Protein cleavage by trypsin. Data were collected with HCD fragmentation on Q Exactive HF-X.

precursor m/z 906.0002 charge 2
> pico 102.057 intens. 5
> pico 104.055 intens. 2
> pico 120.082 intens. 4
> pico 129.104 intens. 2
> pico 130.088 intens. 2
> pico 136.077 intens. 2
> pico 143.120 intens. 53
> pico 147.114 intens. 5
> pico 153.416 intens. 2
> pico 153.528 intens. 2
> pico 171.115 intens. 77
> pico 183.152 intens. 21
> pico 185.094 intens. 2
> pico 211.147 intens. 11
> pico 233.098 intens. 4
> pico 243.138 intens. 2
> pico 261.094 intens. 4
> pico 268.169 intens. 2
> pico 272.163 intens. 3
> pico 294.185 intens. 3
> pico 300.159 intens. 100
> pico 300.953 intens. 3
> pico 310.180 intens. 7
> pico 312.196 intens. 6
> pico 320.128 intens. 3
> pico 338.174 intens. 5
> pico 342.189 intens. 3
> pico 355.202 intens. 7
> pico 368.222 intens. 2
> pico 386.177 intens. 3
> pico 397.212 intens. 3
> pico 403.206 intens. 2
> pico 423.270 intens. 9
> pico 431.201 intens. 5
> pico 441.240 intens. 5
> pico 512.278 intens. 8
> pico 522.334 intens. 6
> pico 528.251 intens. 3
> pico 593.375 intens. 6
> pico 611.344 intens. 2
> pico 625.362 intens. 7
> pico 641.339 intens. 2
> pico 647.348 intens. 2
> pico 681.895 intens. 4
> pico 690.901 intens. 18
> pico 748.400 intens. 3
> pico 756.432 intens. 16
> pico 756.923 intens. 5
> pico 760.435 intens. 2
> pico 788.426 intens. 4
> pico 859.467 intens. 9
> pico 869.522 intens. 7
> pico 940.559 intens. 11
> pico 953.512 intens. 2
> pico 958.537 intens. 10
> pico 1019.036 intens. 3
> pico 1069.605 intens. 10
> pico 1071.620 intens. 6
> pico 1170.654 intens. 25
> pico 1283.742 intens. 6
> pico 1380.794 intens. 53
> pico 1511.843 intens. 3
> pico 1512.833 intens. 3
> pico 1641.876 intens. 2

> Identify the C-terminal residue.
Lysine, written K.

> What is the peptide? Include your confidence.
1. GIEMPITEAIYAVLYK: very strong

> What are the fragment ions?
imm. E at 102.057; imm. M at 104.055; y1-H2O+ at 129.104; y1-NH3+ at 130.088; imm. Y at 136.077; a2+ at 143.120; y1+ at 147.114; b2+ at 171.115; int PI-CO at 183.152; int PI at 211.147; int EM-CO at 233.098; int IE at 243.138; int EM at 261.094; a3+ at 272.163; int PIT-H2O at 294.185; b3+ at 300.159; y2+ at 310.180; int PIT at 312.196; int MPI at 342.189; a4+ at 403.206; y3+ at 423.270; b4+ at 431.201; int PITE at 441.240; int PITEA at 512.278; y4+ at 522.334; b5+ at 528.251; y5+ at 593.375; int PITEAI at 625.362; b6+ at 641.339; y12-H2O++ at 681.895; y12++ at 690.901; y6+ at 756.432; y7+ at 869.522; y8+ at 940.559; y9+ at 1069.605; y10+ at 1170.654; y11+ at 1283.742; y12+ at 1380.794; y13+ at 1511.843; y13+ iso1 at 1512.833